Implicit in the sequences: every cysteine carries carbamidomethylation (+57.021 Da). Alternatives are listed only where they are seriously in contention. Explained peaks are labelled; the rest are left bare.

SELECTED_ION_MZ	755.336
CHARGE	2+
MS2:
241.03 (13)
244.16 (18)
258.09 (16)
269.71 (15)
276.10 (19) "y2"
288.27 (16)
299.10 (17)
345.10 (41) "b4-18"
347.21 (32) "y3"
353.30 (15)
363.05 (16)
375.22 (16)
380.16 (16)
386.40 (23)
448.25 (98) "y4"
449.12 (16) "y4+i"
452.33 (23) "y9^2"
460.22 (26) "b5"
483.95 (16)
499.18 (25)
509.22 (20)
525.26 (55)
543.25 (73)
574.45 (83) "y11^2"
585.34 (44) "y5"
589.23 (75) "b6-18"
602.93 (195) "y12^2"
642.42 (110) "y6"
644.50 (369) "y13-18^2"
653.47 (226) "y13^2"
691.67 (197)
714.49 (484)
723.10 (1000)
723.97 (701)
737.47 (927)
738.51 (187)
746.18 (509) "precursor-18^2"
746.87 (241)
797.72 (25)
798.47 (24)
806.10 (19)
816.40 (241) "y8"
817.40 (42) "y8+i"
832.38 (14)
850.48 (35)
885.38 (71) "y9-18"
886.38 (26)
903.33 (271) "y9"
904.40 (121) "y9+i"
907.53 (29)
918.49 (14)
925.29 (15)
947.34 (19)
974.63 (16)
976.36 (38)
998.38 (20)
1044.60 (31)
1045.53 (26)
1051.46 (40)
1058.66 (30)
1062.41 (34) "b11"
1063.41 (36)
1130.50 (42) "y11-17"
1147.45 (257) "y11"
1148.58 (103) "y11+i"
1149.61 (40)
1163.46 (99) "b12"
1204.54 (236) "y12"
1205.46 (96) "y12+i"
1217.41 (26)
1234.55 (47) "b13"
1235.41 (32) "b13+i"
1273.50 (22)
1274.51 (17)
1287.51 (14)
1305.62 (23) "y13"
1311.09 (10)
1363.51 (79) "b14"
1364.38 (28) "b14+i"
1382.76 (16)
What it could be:
  M(ox)GTGPFSSSGHTAEK (prob. 99%)
Modifications: oxidation on M1
Chemical formula: C62H96N18O24S
Bond coverage: 12 of 14
Species: Homo sapiens
Neutral mass: 1508.657 Da
Stretches of unproven order: M1-G2

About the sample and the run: The origin of the sample is Homo sapiens. Sample details: strain: MCF-7; material: cells; extract: immunoprecipitate, in-gel trypsin digest. Peptides were generated by digestion with trypsin. Fragment m/z values are accurate only to about 0.5.